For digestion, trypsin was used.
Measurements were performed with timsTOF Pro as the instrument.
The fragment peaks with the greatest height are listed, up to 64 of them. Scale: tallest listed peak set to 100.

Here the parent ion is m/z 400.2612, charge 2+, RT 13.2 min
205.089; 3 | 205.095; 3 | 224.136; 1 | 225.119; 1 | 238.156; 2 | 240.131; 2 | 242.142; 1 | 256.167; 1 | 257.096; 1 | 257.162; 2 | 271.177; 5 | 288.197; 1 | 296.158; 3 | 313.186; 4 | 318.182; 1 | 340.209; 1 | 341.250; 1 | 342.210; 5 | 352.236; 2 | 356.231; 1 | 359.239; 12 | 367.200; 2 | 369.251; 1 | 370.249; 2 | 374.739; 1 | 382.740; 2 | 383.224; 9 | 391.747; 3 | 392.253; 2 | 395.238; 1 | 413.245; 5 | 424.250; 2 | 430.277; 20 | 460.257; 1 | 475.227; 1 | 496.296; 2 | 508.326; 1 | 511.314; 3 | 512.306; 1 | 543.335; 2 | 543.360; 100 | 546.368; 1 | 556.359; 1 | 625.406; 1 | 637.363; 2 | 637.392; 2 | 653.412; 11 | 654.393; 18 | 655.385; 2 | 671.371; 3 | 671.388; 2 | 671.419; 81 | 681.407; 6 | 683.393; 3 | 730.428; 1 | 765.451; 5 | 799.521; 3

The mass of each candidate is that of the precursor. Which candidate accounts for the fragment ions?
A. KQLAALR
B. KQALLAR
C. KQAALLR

Candidate A: KQLAALR. Match counts for b and y ions: 7 for A, 5 for B and 4 for C.

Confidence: confident
Interpreted peaks: 240.131 [b(2)-NH3], 256.167 [internal LAA], 257.162 [b(2)], 271.177 [y(2)-NH3], 313.186 [internal QLA], 342.210 [y(3)-NH3], 352.236 [b(3)-H2O], 359.239 [y(3)], 369.251 [internal LAAL], 370.249 [b(3)], 391.747 [prec-NH3 2+], 413.245 [y(4)-NH3], 424.250 [b(4)-NH3], 430.277 [y(4)], 543.360 [y(5)], 625.406 [b(6)], 654.393 [y(6)-NH3], 671.419 [y(6)]